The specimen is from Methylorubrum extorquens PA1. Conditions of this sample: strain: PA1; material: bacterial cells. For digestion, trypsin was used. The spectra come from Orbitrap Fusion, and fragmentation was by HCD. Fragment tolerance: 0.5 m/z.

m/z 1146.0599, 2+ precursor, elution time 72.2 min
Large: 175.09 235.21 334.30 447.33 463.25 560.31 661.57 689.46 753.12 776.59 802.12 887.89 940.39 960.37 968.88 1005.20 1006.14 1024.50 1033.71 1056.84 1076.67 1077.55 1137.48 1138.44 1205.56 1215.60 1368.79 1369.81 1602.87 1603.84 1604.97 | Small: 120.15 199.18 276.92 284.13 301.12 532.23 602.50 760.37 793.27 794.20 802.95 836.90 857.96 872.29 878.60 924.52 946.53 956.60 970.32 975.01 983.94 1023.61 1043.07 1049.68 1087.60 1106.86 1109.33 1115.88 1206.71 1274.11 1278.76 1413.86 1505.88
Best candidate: ILEGFEPHYESNVSSQLWR
Probability correct: 99%
Chemical formula: C104H151N27O32; Calculated mass: 2290.1018 Da; Precursor error: +1.5 ppm; Matched intensity: 34%; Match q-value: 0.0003; Neutral mass: 2290.105 Da
Matched peaks:
y13 2+ or b14 2+ 802.12
y16 2+ 968.88
prec-H2O 2+ 1137.48
y13 1602.87
y9 1076.67
y6 776.59
y10 1205.56
b6 or y5 689.46
b10 1215.60
y11 1368.79
y9 M+1 1077.55
b5 560.31
y1 175.09
y4 602.50
y12 1505.88
Imm-F 120.15
y10 M+1 1206.71